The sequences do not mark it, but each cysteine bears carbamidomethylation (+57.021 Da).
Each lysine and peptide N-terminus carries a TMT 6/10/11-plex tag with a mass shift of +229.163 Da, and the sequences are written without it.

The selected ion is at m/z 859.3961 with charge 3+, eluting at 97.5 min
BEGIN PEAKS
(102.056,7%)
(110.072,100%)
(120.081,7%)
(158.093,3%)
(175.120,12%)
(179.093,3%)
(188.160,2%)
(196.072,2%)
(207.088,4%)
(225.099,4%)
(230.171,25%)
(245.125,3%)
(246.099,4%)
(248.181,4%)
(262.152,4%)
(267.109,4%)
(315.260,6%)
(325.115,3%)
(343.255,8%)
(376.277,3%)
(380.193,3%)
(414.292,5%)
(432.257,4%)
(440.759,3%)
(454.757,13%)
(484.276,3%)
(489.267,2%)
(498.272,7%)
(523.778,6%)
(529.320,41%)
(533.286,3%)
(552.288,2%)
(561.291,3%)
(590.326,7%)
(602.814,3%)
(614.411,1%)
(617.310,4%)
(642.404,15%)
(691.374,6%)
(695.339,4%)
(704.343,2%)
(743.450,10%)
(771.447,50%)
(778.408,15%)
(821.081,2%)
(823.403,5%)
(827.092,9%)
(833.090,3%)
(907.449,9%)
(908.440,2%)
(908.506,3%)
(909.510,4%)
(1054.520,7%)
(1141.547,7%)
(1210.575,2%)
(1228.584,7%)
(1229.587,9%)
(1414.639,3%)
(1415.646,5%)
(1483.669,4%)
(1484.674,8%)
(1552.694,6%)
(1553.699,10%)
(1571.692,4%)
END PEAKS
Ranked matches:
* LADLEHSS[Phospho]GESSFESTGTGLSR [likely, 70%]
* LADLEHS[Phospho]SGESSFESTGTGLSR [long shot, 25%]
Assigned peaks under the best match:
102.06,immonium E
110.07,immonium H
120.08,immonium F
158.09,y1-NH3
175.12,y1
207.09,HS-H2O internal
225.10,HS internal
230.17,intact tag
245.13,y2-NH3
262.15,y2
267.11,EH internal
315.26,a1
343.26,b1
380.19,LEH internal
414.29,b2
432.26,y4
454.76,b6 2+
489.27,b7-H2O 2+
498.27,b7 2+
529.32,b3
561.29,b9-H3PO4 2+
590.33,y6
614.41,a4
642.40,b4
691.37,y7
743.45,a5
771.45,b5
778.41,y8
907.45,y9
908.51,b6
909.51,b6 13C
1054.52,y10
1141.55,y11
1210.58,y12-H2O
1228.58,y12
1229.59,y12 13C
1414.64,y14
1415.65,y14 13C
1483.67,y15-H3PO4

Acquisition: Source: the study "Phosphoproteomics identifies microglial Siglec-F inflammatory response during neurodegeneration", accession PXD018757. Organism: Mus musculus. Sample conditions: method: TMT labelled, phosphopeptide enrichment, LC-MS/MS. Protease used: trypsin. Fragmentation type: HCD.